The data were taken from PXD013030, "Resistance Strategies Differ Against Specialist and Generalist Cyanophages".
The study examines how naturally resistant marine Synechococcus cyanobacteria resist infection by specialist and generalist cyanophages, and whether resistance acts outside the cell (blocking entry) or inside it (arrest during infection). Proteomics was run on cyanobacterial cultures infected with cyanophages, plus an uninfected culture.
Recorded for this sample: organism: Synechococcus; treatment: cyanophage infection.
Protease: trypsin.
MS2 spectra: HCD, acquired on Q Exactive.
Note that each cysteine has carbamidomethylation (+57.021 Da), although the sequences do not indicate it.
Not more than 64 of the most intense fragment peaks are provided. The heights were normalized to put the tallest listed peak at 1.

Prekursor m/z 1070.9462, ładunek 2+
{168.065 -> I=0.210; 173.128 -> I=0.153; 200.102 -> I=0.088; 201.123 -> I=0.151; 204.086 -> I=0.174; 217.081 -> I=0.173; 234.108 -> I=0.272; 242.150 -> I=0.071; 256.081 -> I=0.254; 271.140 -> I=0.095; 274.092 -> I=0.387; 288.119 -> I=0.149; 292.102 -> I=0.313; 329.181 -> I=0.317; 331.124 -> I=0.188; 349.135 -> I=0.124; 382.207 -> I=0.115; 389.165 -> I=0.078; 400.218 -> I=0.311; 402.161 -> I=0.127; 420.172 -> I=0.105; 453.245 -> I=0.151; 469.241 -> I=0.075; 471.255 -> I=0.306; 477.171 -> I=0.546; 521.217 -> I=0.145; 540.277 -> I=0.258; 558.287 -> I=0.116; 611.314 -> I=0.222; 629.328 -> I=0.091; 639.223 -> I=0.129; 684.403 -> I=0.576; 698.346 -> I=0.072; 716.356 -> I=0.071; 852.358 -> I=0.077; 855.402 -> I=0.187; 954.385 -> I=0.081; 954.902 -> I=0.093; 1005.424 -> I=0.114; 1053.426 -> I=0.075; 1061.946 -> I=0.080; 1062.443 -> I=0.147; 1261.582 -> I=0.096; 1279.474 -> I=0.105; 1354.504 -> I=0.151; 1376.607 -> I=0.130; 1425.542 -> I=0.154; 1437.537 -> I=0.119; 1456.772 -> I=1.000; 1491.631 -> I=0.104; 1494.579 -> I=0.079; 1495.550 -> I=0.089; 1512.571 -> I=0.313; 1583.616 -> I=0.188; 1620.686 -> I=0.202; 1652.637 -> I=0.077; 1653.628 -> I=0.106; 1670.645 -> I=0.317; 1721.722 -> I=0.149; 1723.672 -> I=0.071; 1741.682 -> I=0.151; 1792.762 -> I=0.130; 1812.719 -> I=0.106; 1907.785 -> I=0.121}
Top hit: SLQAASASACDKADDETADTN 99%
Modifications: only the fixed ones
Theoretical neutral mass: 2139.8862 Da
Precursor error: -3.9 ppm
Matched peaks:
y(2) +TN 234.108
y(3) +D 349.135
y(4) +A 420.172
y(5) +T 521.217
y(12) 1354.504
y(13) +A 1425.542
y(14) +S 1512.571
y(15) +A 1583.616
y(16) +S 1670.645
y(17) +A 1741.682
y(18) +A 1812.719
b(2) +SL 201.123
b(3) +Q 329.181
b(4) +A 400.218
b(5) +A 471.255
b(6) +S 558.287
b(7) +A 629.328
b(8) +S 716.356
b(11) +ACD 1062.443
b(13) +KA 1261.582
b(14) +D 1376.607
b(15) +D 1491.631
b(16) +E 1620.686
b(17) +T 1721.722
b(18) +A 1792.762
b(19) +D 1907.785
y(2)-NH3 217.081
y(3)-H2O 331.124
y(4)-H2O 402.161
y(14)-NH3 1495.550
y(16)-H2O 1652.637
y(16)-NH3 1653.628
y(17)-H2O 1723.672
b(4)-H2O 382.207
b(5)-H2O 453.245
b(6)-H2O 540.277
b(7)-H2O 611.314
b(8)-H2O 698.346
b(17)-H2O(2+) 852.358
a(2) 173.128
precursor-H2O(2+) 1061.946
int(QA) 200.102
int(LQ) 242.150
int(QAA) 271.140
int(TAD) 288.119
int(TADT) 389.165